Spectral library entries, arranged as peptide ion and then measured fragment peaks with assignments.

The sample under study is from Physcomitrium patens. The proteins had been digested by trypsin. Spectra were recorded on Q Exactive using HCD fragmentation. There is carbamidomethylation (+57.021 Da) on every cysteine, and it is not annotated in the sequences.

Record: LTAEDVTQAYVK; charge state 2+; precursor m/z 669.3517
	1123.556 <28> y10
	1078.522 <34>
	1053.503 <10>
	1052.523 <23> y9
	923.477 <28> y8
	808.450 <11> y7
	730.625 <8>
	709.384 <22> y6
	606.321 <13>
	480.279 <10> y4
	473.189 <8>
	420.245 <17>
	409.243 <19> y3
	406.248 <11>
	390.382 <8>
	321.176 <18>
	313.464 <8>
	301.152 <8>
	268.165 <20> b3-H2O
	261.453 <6>
	260.106 <18>
	232.111 <100>
	215.138 <24> b2
	215.085 <14>
	201.086 <9>
	197.128 <43> b2-H2O
	187.143 <40> a2
	173.092 <24>
	169.097 <11>
	162.448 <7>
	152.107 <12>
	149.353 <6>
	147.112 <19> y1
	145.097 <17>
	142.123 <19>
	141.102 <14>
	140.561 <7>
	136.076 <7> Y immonium
	133.043 <20>
	130.085 <10> y1-NH3
	129.102 <10> y1-H2O
	123.814 <6>
	120.081 <16>
	103.942 <6>
	102.056 <8> E immonium
Chance of being right: 99%

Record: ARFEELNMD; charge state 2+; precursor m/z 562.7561
	940.636 <12>
	861.418 <34>
	860.430 <100> b7
	832.425 <13>
	754.847 <23>
	746.387 <27> b6
	689.825 <30>
	689.314 <17>
	634.311 <20>
	633.294 <48> b5
	630.367 <26>
	504.260 <13> b4
	503.962 <12>
	496.237 <15> b8²⁺
	445.354 <11>
	265.084 <24> y2
	237.136 <15>
	233.091 <45>
	223.778 <11>
	217.133 <17>
	217.075 <11>
	215.138 <34>
	211.119 <13> b2-NH3
	206.842 <12>
	203.121 <21>
	170.766 <10>
	161.086 <11>
	149.071 <12>
	137.072 <29>
	136.076 <23>
	134.044 <11> y1
	131.096 <14>
	129.393 <10>
	129.102 <13>
	121.078 <17>
	120.081 <12> F immonium
	104.053 <67> M immonium
	103.052 <18>
	100.605 <9>
Chance of being right: 99%